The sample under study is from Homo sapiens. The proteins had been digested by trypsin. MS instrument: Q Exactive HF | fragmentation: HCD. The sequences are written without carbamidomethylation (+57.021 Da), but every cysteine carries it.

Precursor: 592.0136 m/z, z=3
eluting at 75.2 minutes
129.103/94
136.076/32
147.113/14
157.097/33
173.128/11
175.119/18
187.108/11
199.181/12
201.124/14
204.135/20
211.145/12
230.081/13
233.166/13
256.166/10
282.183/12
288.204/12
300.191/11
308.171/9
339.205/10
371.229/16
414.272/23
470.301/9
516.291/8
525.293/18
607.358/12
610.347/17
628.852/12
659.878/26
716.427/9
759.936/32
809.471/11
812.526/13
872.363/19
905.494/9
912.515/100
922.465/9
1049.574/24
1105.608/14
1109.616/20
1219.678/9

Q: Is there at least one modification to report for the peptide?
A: Modifications to report: none.

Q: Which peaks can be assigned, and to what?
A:
a2: 129.103
y1: 147.113
b2: 157.097
int. SL-28: 173.128
y2-17: 187.108
int. SL: 201.124
y2: 204.135
int. PL: 211.145
b3: 256.166
y3-17: 300.191
int. AVH: 308.171
int. SLVA: 371.229
y4: 414.272
y10-18^2: 516.291
y10^2: 525.293
y12^2: 610.347
y13^2: 659.878
y14^2: 716.427
y15^2: 759.936
y16^2: 809.471
y9: 912.515
y10: 1049.574
y12: 1219.678

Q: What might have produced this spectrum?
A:
* GVVSLVAVHPSTVNPLGK (prob. 99%)

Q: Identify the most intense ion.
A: The annotation at m/z 912.515 is y9, which stands for the last 9 residues (PSTVNPLGK), charge 1+.

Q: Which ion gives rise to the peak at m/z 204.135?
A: The identity of the m/z 204.135 peak is y2: the last 2 residues (GK), charge 1+.

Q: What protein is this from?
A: Transcription factor Dp-1 (TFDP1, Q14186), residues 27 to 44.